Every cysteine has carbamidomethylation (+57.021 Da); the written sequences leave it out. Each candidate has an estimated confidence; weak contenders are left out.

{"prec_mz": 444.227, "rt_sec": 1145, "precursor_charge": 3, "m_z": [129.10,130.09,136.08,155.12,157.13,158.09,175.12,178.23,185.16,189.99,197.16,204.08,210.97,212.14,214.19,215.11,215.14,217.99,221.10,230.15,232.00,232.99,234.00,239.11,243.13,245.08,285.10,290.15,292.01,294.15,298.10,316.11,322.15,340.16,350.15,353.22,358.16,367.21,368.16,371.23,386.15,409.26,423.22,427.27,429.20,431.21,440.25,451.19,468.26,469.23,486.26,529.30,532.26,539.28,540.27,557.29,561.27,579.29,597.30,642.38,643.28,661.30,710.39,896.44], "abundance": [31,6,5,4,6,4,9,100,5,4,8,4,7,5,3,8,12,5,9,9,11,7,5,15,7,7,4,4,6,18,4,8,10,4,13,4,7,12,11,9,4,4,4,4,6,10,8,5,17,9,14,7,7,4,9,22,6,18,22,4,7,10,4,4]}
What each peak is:
* 294.15 = y2 +M[Oxidation]K
* 431.21 = y3 +H
* 532.26 = y4 +T
* 661.30 = y5 +E
* 371.23 = b3 +KLE
* 486.26 = b4 +D
* 557.29 = b5 +A
* 129.10 = y1-H2O
* 130.09 = y1-NH3
* 230.15 = y2-CH4SO
* 367.21 = y3-CH4SO
* 468.26 = y4-CH4SO
* 597.30 = y5-CH4SO
* 643.28 = y5-H2O
* 322.15 = y5-H2O++
* 896.44 = y8-CH4SO
* 353.22 = b3-H2O
* 469.23 = b4-NH3
* 539.28 = b5-H2O
* 214.19 = a2
* 529.30 = a5
* 298.10 = int. EDA-H2O
* 316.11 = int. EDA
* 350.15 = int. ETH-H2O
* 358.16 = int. LED
* 368.16 = int. ETH
* 429.20 = int. LEDA
Match: KLEDAIETHM[Oxidation]K
Chance of being right: 0.99
Formula: C56H95N15O20S | Calculated mass: 1329.6599 Da | Explained intensity: 46% | Residues the ladder does not order: K1-E3, M10-K11

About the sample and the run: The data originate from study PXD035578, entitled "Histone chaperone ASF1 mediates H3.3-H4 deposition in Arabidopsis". Species: Arabidopsis thaliana. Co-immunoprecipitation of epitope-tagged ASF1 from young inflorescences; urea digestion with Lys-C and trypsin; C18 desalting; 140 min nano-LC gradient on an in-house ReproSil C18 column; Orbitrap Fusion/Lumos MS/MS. Sample details: strain: Col-0; method: IP-MS, 140 min gradient, Orbitrap. Digest: trypsin. Acquired with HCD fragmentation.